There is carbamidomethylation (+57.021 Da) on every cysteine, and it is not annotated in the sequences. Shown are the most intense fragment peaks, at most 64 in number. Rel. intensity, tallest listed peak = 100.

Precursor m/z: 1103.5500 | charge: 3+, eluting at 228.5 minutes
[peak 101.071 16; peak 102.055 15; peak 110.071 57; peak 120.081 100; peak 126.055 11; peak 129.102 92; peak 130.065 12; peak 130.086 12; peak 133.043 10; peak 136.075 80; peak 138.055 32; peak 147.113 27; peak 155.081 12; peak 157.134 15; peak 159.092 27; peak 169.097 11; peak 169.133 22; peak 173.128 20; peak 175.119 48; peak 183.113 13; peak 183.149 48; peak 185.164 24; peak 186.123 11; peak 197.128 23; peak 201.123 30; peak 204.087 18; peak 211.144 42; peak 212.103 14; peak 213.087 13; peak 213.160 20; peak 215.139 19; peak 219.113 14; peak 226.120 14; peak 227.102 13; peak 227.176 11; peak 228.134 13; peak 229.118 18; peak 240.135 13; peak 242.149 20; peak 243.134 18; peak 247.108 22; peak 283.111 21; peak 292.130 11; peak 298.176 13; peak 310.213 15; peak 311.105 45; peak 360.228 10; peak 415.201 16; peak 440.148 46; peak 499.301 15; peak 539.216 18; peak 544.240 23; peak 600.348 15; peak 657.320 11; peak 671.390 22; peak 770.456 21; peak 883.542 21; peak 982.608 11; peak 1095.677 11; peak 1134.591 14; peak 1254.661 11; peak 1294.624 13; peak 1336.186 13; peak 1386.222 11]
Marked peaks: 175.119: y1, 499.301: y4, 600.348: y5, 671.390: y6, 770.456: y7, 883.542: y8, 982.608: y9, 1095.677: y10, 1254.661: y22++, 1336.186: y23++, 311.105: b2, 440.148: b3, 539.216: b4, 247.108: b2-CH4SO, 283.111: a2, 101.071: immonium Q, 102.055: immonium E, 120.081: immonium F, 136.075: immonium Y
Top candidate: M(+15.99)YEVVYQIGTETRSDFYDIVLVATPLNR (strong)
Elemental formula: C149H230N36O47S
Calculated monoisotopic mass: 3307.6435 Da
Mass error: -4.6 ppm
Share of listed intensity explained: 38%
Protein's organism: Homo sapiens

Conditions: The sample originates from Homo sapiens. Recorded for this sample: material: primary fibroblasts; treatment: interleukin 1-beta; extract: cytoplasmic fraction; method: Q Exactive, data-dependent, label-free. The protein sample was treated with trypsin for digestion. Fragmentation used: HCD.